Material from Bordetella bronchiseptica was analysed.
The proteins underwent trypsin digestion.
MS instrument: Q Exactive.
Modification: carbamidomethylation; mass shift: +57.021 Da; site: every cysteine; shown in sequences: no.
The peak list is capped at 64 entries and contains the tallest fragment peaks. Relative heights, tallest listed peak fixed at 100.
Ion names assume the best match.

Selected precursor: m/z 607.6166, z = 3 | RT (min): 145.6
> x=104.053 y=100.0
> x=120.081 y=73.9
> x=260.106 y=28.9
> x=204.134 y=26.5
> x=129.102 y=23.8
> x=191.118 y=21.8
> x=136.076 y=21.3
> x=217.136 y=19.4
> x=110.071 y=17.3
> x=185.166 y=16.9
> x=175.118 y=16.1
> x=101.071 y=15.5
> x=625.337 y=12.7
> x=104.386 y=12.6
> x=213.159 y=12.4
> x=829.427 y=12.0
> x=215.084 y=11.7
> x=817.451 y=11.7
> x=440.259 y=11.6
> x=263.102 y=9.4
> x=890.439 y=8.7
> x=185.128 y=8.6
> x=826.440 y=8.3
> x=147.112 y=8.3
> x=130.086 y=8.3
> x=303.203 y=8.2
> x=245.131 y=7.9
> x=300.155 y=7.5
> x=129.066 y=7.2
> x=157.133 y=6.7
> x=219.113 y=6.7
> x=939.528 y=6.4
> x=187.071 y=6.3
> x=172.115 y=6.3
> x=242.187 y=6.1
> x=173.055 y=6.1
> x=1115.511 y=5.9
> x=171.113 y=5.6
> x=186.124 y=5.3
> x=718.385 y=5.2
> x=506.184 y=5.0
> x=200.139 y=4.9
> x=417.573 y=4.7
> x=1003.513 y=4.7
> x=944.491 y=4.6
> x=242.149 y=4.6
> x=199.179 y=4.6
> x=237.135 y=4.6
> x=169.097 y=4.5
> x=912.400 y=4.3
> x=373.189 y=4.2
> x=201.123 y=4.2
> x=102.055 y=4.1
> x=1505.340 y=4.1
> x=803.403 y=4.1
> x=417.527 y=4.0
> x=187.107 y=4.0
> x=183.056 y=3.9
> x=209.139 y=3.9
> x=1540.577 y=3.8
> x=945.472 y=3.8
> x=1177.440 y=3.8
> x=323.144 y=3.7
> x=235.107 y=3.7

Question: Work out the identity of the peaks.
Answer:
101.071 a2
104.053 immonium M
110.071 immonium H
120.081 immonium F
129.066 b2
129.102 y1-H2O
130.086 y1-NH3
147.112 y1
157.133 internal LA-CO
173.055 internal DG
185.128 internal LA
186.124 y2-H2O
187.107 y2-NH3
191.118 internal AF-CO
204.134 y2
209.139 internal HV-CO
217.136 internal ML-CO
219.113 internal AF
235.107 internal FD-CO
237.135 internal HV
245.131 internal ML
260.106 b3
263.102 internal FD
303.203 y3
323.144 internal GQH
373.189 b4
440.259 y4
625.337 y6
829.427 y8
1115.511 y11

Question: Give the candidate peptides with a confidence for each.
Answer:
* GAMLAFDGDNGFGQHVGK [99%]